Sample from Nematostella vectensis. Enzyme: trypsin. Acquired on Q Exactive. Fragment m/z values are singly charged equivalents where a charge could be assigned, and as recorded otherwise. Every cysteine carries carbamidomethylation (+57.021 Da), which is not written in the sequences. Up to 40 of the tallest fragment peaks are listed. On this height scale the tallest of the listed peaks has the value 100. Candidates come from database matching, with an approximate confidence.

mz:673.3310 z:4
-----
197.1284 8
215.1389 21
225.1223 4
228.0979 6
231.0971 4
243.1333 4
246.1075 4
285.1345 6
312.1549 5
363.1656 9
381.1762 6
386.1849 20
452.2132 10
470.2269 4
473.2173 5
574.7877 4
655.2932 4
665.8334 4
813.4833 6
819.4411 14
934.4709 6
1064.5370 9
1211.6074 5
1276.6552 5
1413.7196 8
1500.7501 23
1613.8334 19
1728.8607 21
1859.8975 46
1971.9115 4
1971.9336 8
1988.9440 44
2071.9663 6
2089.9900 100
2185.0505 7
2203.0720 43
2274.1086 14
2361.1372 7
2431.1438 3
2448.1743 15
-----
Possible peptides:
1. ELSSALTEMDISHKVDDSSGSIGRR - 0.99
Theoretical neutral mass: 2689.2977 Da; Error: -1.0 ppm; Share of listed intensity explained: 82%; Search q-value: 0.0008; Protein: Glycine--tRNA ligase (NEMVEDRAFT_v1g162025, A7RRU7); Organism: Nematostella vectensis; Observed mass: 2689.295 Da; Residues whose order the peaks leave open: E1-L2, V15-D16, S18-R25
Fragment annotation: 215.1389 a2; 225.1223 b2-H2O; 228.0979 internal SSA-H2O; 231.0971 internal TE; 243.1333 b2; 246.1075 internal SSA; 312.1549 b3-H2O; 470.2269 b5-H2O; 574.7877 y11^2; 819.4411 y8; 934.4709 y9; 1276.6552 y12; 1413.7196 y13; 1500.7501 y14; 1613.8334 y15; 1728.8607 y16; 1859.8975 y17; 1971.9115 y18-NH3; 1988.9440 y18; 2071.9663 y19-H2O; 2089.9900 y19; 2185.0505 y20-H2O; 2203.0720 y20; 2274.1086 y21; 2361.1372 y22; 2431.1438 y23-NH3; 2448.1743 y23